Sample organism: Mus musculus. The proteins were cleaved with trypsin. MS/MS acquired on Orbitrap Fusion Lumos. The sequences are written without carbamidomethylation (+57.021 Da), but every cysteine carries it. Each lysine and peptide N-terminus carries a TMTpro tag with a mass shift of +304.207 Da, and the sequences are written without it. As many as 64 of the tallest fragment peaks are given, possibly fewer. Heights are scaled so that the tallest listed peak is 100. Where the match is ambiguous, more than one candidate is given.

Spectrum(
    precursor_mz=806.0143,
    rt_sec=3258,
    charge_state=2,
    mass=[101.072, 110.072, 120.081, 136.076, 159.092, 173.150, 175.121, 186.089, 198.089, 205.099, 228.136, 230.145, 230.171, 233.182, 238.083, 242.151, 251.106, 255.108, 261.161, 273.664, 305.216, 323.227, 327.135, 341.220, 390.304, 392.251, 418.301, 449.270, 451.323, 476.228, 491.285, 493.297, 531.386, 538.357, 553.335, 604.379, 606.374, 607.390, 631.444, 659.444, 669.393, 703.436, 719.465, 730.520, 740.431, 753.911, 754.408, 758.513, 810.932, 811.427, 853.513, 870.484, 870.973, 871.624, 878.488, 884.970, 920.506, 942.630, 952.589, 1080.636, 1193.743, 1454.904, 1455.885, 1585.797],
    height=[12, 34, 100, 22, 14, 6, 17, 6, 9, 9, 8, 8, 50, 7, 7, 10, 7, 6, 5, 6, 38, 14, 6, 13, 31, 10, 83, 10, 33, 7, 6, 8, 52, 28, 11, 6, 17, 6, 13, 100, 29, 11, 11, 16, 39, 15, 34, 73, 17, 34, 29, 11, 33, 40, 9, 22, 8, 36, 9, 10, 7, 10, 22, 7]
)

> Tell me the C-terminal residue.
It is lysine (K).

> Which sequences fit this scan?
LLQVIAMSK
ID confidence: 99%

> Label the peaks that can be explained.
y_1 (451.323), y_2 (538.357), y_3 (669.393), y_4 (740.431), y_5 (853.513), y_6 (952.589), y_7 (1080.636), y_8 (1193.743), b_1 (418.301), b_2 (531.386), b_3 (659.444), b_4 (758.513), b_6 (942.630), a_1 (390.304), a_3 (631.444), a_4 (730.520), int(QV) (228.136), int(LQ) (242.151), int(LQV) (341.220), immonium Q (101.072), whole tag (305.216)